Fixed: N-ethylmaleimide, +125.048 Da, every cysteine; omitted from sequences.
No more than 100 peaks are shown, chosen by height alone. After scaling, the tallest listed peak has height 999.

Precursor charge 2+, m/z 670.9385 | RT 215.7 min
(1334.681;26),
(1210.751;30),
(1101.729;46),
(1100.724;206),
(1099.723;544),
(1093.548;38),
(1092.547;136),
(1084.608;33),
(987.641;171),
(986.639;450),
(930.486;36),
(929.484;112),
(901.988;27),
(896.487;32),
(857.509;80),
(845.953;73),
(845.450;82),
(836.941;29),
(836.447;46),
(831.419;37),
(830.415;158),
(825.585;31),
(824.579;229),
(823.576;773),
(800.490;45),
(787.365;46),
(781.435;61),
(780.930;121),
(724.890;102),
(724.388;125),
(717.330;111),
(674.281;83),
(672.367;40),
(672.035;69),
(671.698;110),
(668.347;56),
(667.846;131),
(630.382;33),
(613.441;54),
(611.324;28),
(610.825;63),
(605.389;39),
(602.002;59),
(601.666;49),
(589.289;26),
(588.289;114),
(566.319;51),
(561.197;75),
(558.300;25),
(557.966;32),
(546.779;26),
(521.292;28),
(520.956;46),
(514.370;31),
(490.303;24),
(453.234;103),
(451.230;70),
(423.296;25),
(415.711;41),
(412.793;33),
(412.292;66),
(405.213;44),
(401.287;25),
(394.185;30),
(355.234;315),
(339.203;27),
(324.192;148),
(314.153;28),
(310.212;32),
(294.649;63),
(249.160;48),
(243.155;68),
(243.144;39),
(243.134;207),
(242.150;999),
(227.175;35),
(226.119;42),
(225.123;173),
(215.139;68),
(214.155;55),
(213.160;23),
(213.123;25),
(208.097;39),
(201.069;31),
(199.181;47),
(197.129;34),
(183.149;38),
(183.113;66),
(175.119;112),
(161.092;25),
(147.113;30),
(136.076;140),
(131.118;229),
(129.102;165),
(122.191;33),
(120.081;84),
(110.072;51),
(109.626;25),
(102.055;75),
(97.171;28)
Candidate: LQIYPIVLLLR 0.99
Modified residues: none; Calculated monoisotopic mass: 1339.8591 Da; Precursor mass error: +2.5 ppm; Explained intensity: 51%; Bond coverage: 7 of 10; Source protein: Discs large 5, isoform A (Dlg5, Q9VKG8); Species: Drosophila melanogaster; Precursor neutral mass: 1339.862 Da
Peaks accounted for:
136.076 → Imm-Y
175.119 → y1
199.181 → int. LL-CO
213.160 → int. IV
214.155 → a2
225.123 → b2-NH3
227.175 → int. LL
242.150 → b2
243.155 → b2 isotope
310.212 → int. PIV
355.234 → b3
401.287 → y3
405.213 → int. QIY
412.292 → y7++
412.793 → y7++ isotope
423.296 → int. PIVL
514.370 → y4
613.441 → y5
823.576 → y7
824.579 → y7 isotope
825.585 → y7 2nd isotope
986.639 → y8
987.641 → y8 isotope
1099.723 → y9
1100.724 → y9 isotope
1101.729 → y9 2nd isotope
1210.751 → y10-NH3

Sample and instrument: Material from Drosophila melanogaster was analysed. Conditions of this sample: strain: S2R+; material: cells; genotype: control knockdown (lacZ dsRNA). Peptides were produced with trypsin as the protease. Spectra were acquired by HCD fragmentation; the instrument was Q Exactive Plus.